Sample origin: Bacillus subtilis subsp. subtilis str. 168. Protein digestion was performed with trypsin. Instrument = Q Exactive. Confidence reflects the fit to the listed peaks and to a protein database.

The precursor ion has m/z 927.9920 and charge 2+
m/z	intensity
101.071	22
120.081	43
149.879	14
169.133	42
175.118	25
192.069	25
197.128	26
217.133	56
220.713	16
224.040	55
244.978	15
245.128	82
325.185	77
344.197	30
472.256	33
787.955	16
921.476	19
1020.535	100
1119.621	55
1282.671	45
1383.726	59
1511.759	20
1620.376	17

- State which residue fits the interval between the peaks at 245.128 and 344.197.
  The residue mass of valine (V) is 99.068, which matches the gap of 99.069.

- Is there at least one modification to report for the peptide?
  No, none.

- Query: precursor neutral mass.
  Take the m/z, subtract 1.00728, multiply what remains by 2, and you get 1853.969 Da.

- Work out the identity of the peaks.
  175.118 [y1 +R], 921.476 [y8], 1020.535 [y9 +V], 1119.621 [y10 +V], 1282.671 [y11 +Y], 1383.726 [y12 +T], 1511.759 [y13 +Q], 245.128 [b2 +FP], 344.197 [b3 +V], 472.256 [b4 +Q], 217.133 [a2], 169.133 [PV-CO internal], 197.128 [PV internal], 325.185 [PVQ internal], 101.071 [imm Q], 120.081 [imm F]

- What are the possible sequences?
  FPVQTYVVEYNGALVR (prob. 0.99)

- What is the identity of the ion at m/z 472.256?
  Peak m/z 472.256 -> b4: the first 4 residues (FPVQ), charge 1+.

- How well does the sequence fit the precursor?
  Using the theoretical m/z of 927.9911, one obtains an error of +1.0 ppm.

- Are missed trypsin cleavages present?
  No site was missed.